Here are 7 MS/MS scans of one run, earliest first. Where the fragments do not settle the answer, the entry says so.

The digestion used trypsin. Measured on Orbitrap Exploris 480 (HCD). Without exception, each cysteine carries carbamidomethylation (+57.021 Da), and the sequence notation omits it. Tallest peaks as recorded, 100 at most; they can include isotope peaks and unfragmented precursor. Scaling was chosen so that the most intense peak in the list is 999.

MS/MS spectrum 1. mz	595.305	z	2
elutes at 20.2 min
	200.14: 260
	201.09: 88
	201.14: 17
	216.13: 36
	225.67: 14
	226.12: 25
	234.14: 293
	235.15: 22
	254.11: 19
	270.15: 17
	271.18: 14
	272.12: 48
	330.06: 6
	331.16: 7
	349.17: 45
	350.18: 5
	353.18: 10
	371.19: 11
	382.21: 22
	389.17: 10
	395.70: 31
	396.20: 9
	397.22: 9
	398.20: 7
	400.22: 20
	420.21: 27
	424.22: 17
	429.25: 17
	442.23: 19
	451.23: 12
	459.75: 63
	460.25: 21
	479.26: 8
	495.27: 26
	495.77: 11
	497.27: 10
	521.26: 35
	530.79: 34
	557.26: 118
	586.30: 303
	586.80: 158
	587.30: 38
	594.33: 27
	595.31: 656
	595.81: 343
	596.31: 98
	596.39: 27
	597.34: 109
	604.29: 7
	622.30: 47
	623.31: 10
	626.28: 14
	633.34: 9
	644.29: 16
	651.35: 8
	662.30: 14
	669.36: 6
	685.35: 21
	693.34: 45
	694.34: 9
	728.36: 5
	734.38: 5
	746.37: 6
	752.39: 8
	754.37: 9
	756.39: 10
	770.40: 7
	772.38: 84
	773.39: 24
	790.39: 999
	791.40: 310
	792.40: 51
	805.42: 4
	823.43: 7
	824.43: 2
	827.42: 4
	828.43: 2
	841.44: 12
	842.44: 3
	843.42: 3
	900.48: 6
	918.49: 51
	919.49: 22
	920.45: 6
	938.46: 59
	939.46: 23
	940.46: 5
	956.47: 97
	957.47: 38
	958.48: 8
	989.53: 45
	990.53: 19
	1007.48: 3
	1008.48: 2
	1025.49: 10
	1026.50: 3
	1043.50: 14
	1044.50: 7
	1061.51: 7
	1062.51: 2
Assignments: y2 at 234.14 | y3 at 349.17 | y4 at 420.21 | y5 at 521.26 | y6 at 622.30 | y7 at 693.34 | y8 at 790.39 | y8++ at 395.70 | y9 at 918.49 | y9++ at 459.75 | y10 at 989.53 | y10++ at 495.27 | y11++ at 530.79 | b2 at 201.09 | b3 at 272.12 | b4 at 400.22 | b5 at 497.27 | b7 at 669.36 | b8 at 770.40 | b9 at 841.44 | b10 at 956.47 | b11 at 1043.50 | y2-H2O at 216.13 | y3-H2O at 331.16 | y6-H2O at 604.29 | y8-H2O at 772.38 | y9-H2O at 900.48 | y9-NH3++ at 451.23 | b3-H2O at 254.11 | b4-H2O at 382.21 | b5-H2O at 479.26 | b7-H2O at 651.35 | b8-H2O at 752.39 | b9-H2O at 823.43 | b10-H2O at 938.46 | b11-H2O at 1025.49 | prec-H2O++ at 586.30 | prec++ at 595.31 | AK internal at 200.14 | PAT internal at 270.15 | AAK internal at 271.18 | PATT internal at 371.19 | TTAD internal at 389.17 | PATTA internal at 442.23 | PATTAD internal at 557.26 | AK internal iso1 at 201.14 | y2 iso1 at 235.15 | y3 iso1 at 350.18 | y8++ iso1 at 396.20 | y9++ iso1 at 460.25 | y10++ iso1 at 495.77 | prec-H2O++ iso1 at 586.80 | prec-H2O++ iso2 at 587.30 | prec++ iso1 at 595.81 | prec++ iso2 at 596.31 | y6 iso1 at 623.31 | y7 iso1 at 694.34 | y8-H2O iso1 at 773.39 | y8 iso1 at 791.40 | y8 iso2 at 792.40 | b9-H2O iso1 at 824.43 | b9 iso1 at 842.44 | y9 iso1 at 919.49 | b10-H2O iso1 at 939.46 | b10-H2O iso2 at 940.46 | b10 iso1 at 957.47 | b10 iso2 at 958.48 | y10 iso1 at 990.53 | b11-H2O iso1 at 1026.50 | b11 iso1 at 1044.50
Best hit: EAAKPATTADSK
Certainty: 0.99
Modifications: none
Molecular formula: C49H84N14O20

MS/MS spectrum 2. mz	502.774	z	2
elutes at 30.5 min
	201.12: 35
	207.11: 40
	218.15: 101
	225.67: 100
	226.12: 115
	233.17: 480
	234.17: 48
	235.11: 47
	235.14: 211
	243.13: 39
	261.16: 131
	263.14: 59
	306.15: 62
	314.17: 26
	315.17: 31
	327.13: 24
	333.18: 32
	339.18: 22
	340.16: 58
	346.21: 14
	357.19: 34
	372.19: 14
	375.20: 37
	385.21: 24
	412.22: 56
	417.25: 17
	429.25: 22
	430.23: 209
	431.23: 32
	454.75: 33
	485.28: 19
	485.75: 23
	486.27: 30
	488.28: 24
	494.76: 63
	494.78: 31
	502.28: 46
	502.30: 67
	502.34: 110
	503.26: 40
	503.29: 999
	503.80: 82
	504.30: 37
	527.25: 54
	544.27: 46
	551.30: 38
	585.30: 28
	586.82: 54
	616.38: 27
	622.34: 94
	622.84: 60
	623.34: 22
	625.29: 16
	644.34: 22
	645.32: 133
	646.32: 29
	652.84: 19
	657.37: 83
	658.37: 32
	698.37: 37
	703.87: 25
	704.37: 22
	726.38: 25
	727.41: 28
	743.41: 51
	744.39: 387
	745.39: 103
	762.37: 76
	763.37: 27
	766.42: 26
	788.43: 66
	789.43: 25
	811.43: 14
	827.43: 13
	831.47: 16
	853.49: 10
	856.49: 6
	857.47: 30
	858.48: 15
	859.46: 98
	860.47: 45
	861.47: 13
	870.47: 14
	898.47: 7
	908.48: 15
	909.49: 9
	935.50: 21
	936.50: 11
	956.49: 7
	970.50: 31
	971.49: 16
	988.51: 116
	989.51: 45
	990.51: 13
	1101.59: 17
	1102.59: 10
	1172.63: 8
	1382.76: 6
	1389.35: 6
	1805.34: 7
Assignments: y2 at 218.15 | y3 at 333.18 | y4 at 430.23 | y5 at 544.27 | y6 at 645.32 | y7 at 744.39 | y8 at 857.47 | b2 at 261.16 | y2-NH3 at 201.12 | y3-H2O at 315.17 | y4-H2O at 412.22 | y5-NH3 at 527.25 | y7-H2O at 726.38 | a2 at 233.17 | NPN(deam) internal at 327.13 | a2 iso1 at 234.17 | y4 iso1 at 431.23 | y6 iso1 at 646.32 | y7 iso1 at 745.39 | y8 iso1 at 858.48
Best hit: FIVTNPN(deam)AK
Certainty: 0.99
Modifications: deamidation on N7
Molecular formula: C46H73N11O14

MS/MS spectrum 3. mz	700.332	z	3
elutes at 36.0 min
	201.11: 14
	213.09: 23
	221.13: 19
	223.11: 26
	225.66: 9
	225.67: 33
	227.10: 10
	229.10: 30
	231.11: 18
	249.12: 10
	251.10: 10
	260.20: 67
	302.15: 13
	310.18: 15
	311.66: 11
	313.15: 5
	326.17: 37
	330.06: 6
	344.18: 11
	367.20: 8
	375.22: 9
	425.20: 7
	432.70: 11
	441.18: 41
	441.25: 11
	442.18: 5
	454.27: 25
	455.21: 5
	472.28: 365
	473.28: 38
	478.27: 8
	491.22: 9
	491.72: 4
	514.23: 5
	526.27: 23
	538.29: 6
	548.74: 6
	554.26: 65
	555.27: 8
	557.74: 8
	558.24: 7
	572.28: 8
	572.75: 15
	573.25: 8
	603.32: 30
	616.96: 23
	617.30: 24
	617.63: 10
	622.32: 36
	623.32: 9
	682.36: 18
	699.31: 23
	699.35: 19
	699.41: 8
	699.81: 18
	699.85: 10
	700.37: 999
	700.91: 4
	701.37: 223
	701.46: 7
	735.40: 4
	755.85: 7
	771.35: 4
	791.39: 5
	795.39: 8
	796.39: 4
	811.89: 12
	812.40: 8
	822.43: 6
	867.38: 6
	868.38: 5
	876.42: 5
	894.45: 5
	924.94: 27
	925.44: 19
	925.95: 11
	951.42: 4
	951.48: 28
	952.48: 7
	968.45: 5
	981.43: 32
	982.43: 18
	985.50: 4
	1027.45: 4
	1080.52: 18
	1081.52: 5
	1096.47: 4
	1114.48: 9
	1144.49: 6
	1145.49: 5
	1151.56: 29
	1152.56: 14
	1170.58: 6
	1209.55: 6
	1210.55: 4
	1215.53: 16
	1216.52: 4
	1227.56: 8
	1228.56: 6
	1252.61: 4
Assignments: y2 at 310.18 | y3 at 367.20 | y6 at 622.32 | y6++ at 311.66 | y7 at 735.40 | y8 at 822.43 | y9 at 985.50 | y11 at 1170.58 | y15++ at 811.89 | y16++ at 876.42 | y17++ at 924.94 | y17+++ at 616.96 | y18++ at 968.45 | b2 at 251.10 | b10 at 1114.48 | b10++ at 557.74 | b5-H2O at 572.28 | b10-H2O at 1096.47 | b10-H2O++ at 548.74 | a2 at 223.11 | b10++ iso1 at 558.24 | y17+++ iso1 at 617.30 | y17+++ iso2 at 617.63 | y6 iso1 at 623.32 | y15++ iso1 at 812.40 | y17++ iso1 at 925.44 | y17++ iso2 at 925.95
Best hit: YSPELDSHGQYSLPASGKY
Certainty: 0.99
Modifications: none
Molecular formula: C94H135N23O32

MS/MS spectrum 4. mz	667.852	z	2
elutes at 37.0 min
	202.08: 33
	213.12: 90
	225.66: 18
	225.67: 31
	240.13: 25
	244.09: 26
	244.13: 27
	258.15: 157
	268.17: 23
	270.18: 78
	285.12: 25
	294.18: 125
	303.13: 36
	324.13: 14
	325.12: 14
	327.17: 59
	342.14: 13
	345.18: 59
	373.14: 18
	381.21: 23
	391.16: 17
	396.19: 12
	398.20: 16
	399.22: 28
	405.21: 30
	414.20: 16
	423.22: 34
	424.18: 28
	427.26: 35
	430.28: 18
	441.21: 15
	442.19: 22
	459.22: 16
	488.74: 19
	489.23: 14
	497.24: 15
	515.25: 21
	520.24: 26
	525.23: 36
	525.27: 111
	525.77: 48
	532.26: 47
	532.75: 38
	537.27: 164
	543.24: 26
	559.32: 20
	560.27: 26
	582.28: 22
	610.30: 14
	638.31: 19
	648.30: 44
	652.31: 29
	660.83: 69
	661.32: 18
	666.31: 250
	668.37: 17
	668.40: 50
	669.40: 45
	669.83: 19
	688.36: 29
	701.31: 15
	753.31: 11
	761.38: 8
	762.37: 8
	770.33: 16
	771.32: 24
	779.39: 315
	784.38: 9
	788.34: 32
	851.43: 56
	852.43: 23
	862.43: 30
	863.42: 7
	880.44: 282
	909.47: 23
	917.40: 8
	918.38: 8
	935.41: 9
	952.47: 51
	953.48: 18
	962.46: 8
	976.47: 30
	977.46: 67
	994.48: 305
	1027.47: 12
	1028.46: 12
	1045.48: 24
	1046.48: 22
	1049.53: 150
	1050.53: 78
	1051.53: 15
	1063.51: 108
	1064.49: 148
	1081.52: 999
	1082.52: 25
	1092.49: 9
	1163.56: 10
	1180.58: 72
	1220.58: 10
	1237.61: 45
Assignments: y4 at 430.28 | y5 at 559.32 | y6 at 688.36 | y7 at 851.43 | y8 at 952.47 | y9 at 1049.53 | y9++ at 525.27 | b9 at 976.47 | b3-H2O at 268.17 | y9++ iso1 at 525.77 | y7 iso1 at 852.43 | y8 iso1 at 953.48 | y9 iso1 at 1050.53 | y9 iso2 at 1051.53
Best hit: ATLPTYEEAIAR
Certainty: 0.90
Modifications: none
Molecular formula: C59H95N15O20

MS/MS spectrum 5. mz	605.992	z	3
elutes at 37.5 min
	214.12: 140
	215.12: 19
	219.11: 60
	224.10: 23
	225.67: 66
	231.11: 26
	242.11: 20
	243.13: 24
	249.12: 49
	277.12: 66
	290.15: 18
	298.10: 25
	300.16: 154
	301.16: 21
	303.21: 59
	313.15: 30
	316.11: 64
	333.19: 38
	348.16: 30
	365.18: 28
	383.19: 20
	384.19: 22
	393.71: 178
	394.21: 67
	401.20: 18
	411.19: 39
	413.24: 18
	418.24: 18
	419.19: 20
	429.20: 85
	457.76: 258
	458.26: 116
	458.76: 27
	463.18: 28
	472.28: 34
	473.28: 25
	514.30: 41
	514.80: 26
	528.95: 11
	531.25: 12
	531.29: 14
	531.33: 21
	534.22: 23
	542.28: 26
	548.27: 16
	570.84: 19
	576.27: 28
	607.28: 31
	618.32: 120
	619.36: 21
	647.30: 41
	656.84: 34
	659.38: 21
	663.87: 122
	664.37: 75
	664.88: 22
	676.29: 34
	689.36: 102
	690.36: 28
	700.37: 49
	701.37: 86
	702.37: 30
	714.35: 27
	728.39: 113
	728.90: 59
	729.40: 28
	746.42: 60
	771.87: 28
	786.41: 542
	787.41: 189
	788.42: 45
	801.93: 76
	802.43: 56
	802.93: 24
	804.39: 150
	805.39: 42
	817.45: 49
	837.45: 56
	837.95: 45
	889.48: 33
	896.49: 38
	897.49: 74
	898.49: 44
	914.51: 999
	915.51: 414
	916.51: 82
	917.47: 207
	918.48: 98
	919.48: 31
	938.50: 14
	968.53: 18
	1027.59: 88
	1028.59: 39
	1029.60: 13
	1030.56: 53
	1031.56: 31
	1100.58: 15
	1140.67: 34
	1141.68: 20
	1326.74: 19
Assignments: none made
Best hit: unknown

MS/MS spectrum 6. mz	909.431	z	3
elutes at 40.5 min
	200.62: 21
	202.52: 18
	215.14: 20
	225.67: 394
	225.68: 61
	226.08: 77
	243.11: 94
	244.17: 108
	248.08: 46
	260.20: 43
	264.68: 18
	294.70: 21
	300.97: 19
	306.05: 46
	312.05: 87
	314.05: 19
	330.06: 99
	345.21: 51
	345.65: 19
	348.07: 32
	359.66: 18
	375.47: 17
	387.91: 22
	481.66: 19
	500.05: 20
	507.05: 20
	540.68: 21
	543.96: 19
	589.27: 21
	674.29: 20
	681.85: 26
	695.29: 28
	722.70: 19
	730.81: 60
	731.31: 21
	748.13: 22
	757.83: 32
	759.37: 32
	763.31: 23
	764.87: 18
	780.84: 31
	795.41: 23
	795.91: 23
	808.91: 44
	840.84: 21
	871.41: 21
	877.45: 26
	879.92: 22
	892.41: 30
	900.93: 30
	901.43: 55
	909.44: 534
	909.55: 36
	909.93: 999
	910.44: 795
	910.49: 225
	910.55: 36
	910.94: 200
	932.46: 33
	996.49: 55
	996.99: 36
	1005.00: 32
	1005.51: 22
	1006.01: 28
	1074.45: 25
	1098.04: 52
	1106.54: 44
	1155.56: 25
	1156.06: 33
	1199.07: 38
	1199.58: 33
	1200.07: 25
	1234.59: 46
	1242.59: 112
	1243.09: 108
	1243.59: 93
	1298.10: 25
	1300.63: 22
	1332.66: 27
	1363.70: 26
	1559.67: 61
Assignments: y2 at 244.17 | y3 at 345.21 | y10 at 1106.54 | y11 at 1234.59 | y12++ at 681.85 | y14++ at 795.41 | y17++ at 1005.00 | y18++ at 1098.04 | y19++ at 1155.56 | y20++ at 1199.07 | y21++ at 1242.59 | y22+++ at 871.41 | b2 at 243.11 | y16-NH3++ at 932.46 | y17-NH3++ at 996.49 | y22-NH3++ at 1298.10 | b2-NH3 at 226.08 | y14++ iso1 at 795.91 | y17-NH3++ iso1 at 996.99 | y17++ iso1 at 1005.51 | y17++ iso2 at 1006.01 | y19++ iso1 at 1156.06 | y20++ iso1 at 1199.58 | y20++ iso2 at 1200.07 | y21++ iso1 at 1243.09 | y21++ iso2 at 1243.59
Best hit: NQSSDWQQYNIKQN(deam)GDDFVLTPK
Certainty: 0.85
Modifications: deamidation on N14
Molecular formula: C119H176N32O42

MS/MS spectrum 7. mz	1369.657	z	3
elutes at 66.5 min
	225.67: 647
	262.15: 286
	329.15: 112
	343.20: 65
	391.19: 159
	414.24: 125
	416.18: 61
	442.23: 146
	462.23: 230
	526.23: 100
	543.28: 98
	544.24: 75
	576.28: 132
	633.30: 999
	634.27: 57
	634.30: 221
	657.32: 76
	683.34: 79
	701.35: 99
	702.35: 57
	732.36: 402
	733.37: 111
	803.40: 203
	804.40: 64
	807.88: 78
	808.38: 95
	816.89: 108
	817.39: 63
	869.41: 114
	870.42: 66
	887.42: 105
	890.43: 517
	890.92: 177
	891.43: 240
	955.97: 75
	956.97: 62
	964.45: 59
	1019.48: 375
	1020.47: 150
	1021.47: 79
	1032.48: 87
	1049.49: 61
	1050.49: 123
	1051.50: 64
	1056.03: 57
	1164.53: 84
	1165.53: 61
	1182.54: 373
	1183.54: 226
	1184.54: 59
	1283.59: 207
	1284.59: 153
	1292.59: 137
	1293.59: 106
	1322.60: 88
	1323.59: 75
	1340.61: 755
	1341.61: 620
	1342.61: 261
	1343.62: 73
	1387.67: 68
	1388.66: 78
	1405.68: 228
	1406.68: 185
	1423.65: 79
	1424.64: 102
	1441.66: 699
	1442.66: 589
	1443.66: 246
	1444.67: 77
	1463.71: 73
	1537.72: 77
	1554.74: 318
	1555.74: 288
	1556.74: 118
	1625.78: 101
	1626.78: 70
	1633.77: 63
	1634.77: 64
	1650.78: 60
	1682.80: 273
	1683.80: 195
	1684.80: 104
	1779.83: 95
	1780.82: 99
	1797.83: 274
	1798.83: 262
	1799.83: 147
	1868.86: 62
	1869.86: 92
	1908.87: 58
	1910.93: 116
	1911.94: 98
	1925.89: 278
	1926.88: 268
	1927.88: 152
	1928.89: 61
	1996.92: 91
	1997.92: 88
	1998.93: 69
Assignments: none made
Best hit: unassigned